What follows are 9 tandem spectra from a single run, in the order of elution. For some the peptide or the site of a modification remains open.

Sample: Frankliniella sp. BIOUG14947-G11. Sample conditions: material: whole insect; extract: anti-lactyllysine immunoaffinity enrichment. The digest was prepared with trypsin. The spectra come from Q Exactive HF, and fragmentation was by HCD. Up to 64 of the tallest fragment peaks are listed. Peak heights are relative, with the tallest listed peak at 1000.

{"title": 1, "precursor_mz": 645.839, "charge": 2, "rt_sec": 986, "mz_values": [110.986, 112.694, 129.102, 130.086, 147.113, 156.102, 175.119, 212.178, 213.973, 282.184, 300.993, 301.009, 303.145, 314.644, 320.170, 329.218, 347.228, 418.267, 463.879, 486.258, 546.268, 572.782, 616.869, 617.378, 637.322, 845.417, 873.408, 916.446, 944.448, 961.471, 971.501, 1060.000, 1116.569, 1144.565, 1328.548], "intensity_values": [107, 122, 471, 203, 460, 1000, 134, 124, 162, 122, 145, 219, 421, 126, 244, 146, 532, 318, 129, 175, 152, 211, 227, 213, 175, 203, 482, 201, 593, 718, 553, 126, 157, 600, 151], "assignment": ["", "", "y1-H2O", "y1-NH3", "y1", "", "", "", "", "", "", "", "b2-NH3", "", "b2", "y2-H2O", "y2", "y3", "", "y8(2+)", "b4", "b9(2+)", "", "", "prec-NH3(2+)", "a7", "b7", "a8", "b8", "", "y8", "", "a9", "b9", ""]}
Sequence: YRPETPEAK(lac)K (prob. 90%)
Mods: lactylation on K9
Matched intensity: 62%
Bonds covered: 5 of 9

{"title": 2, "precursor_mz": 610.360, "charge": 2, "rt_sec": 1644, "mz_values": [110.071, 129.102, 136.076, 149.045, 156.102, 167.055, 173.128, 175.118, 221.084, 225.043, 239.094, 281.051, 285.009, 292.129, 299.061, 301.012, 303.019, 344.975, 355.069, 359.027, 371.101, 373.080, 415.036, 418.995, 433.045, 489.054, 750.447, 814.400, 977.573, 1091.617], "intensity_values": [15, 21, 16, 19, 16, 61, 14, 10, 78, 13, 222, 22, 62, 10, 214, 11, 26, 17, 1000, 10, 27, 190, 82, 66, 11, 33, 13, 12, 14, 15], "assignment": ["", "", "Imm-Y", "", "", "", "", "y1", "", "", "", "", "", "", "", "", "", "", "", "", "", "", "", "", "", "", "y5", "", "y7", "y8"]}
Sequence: KNNIK(lac)LYVR (prob. 35%)

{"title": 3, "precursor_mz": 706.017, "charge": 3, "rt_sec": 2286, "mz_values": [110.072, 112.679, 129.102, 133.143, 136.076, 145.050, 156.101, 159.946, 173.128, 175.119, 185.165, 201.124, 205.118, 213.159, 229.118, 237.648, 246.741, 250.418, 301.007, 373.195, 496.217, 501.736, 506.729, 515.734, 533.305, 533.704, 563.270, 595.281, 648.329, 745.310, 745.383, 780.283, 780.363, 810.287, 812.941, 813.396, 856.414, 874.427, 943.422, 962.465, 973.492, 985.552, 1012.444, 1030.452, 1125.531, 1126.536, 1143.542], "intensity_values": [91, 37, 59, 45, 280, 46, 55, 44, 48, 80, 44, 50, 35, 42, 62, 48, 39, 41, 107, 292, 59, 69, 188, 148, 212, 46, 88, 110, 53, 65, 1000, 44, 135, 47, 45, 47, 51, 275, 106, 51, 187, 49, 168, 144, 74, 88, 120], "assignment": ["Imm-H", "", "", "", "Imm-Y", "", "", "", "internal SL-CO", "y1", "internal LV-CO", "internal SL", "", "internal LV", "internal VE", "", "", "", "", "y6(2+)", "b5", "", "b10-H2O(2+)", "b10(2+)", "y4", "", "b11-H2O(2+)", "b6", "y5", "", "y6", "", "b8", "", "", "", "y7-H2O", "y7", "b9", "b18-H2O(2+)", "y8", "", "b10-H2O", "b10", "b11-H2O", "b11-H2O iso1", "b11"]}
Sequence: SGDHVVGQYSLVEPDGTK(lac)R (prob. 90%)
Mods: lactylation on K18
Matched intensity: 81%
Bonds covered: 11 of 18

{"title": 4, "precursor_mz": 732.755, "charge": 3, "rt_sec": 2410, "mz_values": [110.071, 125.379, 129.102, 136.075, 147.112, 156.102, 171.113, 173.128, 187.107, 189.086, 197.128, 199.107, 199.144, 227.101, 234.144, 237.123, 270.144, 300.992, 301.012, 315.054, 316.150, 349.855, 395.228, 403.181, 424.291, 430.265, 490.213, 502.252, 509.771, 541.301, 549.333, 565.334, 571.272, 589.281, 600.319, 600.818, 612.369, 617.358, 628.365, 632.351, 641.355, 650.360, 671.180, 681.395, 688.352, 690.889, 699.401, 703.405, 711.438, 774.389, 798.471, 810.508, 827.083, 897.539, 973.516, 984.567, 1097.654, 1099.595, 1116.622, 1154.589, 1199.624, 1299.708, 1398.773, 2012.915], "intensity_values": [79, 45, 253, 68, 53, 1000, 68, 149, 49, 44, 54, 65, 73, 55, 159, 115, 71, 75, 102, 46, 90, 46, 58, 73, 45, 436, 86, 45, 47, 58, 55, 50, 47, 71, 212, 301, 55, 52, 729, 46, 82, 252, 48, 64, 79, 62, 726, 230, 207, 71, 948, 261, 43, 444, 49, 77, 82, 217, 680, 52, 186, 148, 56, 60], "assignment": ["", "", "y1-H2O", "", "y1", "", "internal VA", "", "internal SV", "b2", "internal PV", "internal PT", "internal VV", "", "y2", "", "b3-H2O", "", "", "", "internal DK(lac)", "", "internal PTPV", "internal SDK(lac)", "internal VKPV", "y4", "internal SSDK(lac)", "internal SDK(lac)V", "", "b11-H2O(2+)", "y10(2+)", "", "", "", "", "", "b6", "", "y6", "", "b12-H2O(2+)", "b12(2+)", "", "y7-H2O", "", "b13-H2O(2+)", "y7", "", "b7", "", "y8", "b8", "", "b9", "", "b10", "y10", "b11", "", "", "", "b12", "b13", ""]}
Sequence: TSVKPVVVSSDK(lac)VVAPTPVSK (prob. 90%)
Mods: lactylation on K12
Matched intensity: 60%
Bonds covered: 14 of 20
Source protein: Cytochrome b-c1 complex subunit Rieske, mitochondrial (LOC113212205, A0A6J1T076)

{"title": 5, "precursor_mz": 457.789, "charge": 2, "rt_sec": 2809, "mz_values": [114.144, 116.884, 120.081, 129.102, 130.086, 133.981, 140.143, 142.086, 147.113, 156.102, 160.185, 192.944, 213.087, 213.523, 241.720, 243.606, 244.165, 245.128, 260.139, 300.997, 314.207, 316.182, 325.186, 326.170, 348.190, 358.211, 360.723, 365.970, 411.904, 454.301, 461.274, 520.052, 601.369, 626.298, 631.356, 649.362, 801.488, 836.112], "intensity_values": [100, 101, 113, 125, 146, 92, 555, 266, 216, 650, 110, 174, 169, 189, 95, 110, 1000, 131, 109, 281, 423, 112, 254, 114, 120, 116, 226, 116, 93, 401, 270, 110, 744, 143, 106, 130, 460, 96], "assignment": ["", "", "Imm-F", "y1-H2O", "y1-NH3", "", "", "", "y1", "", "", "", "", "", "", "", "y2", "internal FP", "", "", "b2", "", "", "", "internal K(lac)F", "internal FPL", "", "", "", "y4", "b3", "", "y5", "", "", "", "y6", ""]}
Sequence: IK(lac)FPLPK (prob. 90%)
Mods: lactylation on K2
Matched intensity: 49%
Bonds covered: 5 of 6

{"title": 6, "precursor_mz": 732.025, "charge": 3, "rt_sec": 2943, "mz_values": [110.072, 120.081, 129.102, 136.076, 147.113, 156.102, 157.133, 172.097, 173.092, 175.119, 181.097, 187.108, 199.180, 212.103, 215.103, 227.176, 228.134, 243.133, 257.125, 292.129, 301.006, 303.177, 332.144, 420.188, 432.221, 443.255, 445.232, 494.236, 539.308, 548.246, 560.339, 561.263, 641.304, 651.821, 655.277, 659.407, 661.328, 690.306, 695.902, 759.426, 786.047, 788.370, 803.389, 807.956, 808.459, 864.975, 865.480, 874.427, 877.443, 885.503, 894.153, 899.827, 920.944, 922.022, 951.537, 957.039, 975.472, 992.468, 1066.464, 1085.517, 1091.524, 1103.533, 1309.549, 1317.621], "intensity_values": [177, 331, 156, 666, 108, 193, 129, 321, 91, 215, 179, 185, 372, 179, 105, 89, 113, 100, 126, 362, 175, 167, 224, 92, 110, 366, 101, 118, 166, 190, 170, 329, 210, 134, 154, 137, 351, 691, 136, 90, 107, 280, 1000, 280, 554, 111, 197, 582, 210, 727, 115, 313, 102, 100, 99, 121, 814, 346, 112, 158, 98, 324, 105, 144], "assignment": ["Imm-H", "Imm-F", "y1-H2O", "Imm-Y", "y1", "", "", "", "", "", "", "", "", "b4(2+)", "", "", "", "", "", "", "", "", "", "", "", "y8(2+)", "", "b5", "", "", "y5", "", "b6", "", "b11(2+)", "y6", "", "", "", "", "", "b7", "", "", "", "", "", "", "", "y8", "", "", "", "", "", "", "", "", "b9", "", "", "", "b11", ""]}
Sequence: HIDGAFFYDNEPEVGK(lac)GVK (prob. 85%)
Mods: lactylation on K16
Matched intensity: 26%
Bonds covered: 9 of 18
Source protein: Aldo-keto reductase family 1 member B1 (LOC113211767, A0A6J1T5V8)

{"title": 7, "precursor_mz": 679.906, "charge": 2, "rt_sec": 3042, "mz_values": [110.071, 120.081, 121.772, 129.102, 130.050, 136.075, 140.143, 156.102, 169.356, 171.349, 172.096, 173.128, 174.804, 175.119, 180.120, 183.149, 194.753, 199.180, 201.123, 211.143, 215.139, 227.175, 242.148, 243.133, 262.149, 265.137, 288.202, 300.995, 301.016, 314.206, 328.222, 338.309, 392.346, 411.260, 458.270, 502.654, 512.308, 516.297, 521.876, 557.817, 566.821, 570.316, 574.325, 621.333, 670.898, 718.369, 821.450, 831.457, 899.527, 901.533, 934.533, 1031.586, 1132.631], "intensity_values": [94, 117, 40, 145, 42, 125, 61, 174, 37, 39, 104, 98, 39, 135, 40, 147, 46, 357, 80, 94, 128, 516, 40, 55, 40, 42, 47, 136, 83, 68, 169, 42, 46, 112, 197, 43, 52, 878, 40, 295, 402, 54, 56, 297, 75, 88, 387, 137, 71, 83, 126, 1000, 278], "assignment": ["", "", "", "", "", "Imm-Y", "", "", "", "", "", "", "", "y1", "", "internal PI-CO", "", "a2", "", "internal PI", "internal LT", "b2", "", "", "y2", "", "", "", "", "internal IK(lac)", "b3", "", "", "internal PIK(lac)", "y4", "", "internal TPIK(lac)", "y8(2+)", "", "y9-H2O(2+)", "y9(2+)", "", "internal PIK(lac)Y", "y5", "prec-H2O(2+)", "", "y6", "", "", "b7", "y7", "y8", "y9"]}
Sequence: LLTPIK(lac)YPVSR (prob. 90%)
Mods: lactylation on K6
Matched intensity: 74%
Bonds covered: 8 of 10

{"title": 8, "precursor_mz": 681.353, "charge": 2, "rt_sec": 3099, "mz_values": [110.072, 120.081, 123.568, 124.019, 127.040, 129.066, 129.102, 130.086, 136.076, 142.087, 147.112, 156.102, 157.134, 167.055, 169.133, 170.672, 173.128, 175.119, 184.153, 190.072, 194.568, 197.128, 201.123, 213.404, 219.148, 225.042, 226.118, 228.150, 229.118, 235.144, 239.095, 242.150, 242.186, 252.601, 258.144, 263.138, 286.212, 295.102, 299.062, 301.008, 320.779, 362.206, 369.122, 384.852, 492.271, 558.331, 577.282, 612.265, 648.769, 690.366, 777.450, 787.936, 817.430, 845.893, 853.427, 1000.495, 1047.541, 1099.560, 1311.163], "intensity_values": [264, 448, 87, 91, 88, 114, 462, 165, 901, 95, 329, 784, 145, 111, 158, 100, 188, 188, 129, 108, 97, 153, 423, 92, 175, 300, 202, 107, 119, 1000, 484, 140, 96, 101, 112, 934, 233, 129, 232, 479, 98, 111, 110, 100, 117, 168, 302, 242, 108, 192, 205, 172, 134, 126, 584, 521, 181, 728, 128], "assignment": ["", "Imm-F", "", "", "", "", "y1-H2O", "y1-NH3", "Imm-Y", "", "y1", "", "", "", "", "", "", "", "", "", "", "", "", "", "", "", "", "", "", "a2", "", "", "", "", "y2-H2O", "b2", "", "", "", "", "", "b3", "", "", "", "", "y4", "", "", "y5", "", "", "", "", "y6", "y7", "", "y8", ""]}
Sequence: YVVFYIK(cm)DEK (prob. 75%)

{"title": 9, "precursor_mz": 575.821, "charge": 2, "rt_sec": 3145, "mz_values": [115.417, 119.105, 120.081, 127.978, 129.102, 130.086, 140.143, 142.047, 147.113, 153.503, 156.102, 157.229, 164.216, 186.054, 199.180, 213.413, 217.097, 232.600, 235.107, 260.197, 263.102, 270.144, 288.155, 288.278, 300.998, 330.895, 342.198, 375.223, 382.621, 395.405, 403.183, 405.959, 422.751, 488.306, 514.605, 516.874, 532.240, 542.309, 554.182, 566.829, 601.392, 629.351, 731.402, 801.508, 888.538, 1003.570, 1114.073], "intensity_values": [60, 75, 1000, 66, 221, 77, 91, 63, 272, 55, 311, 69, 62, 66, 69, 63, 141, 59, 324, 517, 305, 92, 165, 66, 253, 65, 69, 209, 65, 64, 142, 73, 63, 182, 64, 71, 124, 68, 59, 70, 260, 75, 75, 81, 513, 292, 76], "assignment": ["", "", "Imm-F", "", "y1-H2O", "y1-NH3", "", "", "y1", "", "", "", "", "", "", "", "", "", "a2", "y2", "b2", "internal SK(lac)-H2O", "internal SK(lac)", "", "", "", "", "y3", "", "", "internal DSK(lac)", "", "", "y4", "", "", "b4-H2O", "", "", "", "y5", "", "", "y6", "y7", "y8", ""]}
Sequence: FDSK(lac)ILDIK (prob. 90%)
Mods: lactylation on K4
Matched intensity: 65%
Bonds covered: 8 of 8